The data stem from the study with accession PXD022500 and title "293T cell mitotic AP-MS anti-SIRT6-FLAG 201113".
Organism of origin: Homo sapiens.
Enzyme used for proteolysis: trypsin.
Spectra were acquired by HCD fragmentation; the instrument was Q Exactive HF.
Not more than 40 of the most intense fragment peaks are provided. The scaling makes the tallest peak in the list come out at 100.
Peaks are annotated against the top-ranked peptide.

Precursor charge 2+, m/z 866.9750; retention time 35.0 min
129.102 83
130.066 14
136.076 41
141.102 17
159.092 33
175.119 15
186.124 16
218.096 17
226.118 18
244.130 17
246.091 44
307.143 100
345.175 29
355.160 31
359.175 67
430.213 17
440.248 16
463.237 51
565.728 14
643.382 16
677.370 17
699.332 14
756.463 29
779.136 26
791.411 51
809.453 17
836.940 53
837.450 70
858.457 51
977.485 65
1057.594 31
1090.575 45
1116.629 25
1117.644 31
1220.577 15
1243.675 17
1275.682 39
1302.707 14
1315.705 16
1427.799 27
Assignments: y1-H2O = 129.10 | imm W = 159.09 | b2-H2O = 226.12 | b2 = 244.13 | y2 = 307.14 | b3 = 345.18 | int. LGVC(+57.02) = 430.21 | b4-H2O = 440.25 | y4 = 463.24 | b5 = 643.38 | y6 = 677.37 | b6 = 756.46 | y7 = 791.41 | y13^2 = 809.45 | p-NH3^2 = 858.46 | y8 = 977.49 | y9 = 1090.58 | y10 = 1275.68
Peptide: DKTIK(+57.02)LWNTLGVC(+57.02)K
Assignment confidence: 0.90
PTMs: carbamidomethylation on K5 and carbamidomethylation on C13
Elemental formula: C77H129N21O22S
Mass error: +0.7 ppm
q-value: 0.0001
Protein: Small ribosomal subunit protein RACK1 (RACK1, P63244)
Organism: Homo sapiens
Measured neutral mass: 1731.935 Da
Order not fixed by the main ion series: T9-L10, G11-V12, C13-K14